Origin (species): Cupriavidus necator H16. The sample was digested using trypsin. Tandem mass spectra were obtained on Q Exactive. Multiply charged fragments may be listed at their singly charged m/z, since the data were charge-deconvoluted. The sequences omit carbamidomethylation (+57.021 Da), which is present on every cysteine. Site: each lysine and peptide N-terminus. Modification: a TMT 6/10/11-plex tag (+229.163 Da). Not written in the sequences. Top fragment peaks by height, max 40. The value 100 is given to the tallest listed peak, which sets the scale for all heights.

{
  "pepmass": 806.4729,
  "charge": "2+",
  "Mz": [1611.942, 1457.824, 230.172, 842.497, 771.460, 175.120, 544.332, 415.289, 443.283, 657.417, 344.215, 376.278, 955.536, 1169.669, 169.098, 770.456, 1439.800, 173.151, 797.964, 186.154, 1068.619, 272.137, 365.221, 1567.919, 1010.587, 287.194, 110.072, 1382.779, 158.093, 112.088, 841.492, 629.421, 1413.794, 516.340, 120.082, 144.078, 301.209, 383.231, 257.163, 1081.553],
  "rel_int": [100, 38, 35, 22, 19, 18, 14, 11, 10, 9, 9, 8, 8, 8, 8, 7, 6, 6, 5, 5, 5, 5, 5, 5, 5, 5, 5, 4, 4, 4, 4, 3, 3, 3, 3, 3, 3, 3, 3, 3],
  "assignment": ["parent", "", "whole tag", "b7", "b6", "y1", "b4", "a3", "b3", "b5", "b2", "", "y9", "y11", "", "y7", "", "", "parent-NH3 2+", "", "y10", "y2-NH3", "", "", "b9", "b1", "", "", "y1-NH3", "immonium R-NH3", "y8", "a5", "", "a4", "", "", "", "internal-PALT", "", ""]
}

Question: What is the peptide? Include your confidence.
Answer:
1. GGVTINAPALTVNR (confidence 0.99)

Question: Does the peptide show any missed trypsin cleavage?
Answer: No missed cleavages.

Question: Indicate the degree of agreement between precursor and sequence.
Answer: The theoretical m/z is 806.4726, which gives an error of +0.3 ppm.

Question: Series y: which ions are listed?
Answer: y1, y7, y8, y9, y10 and y11.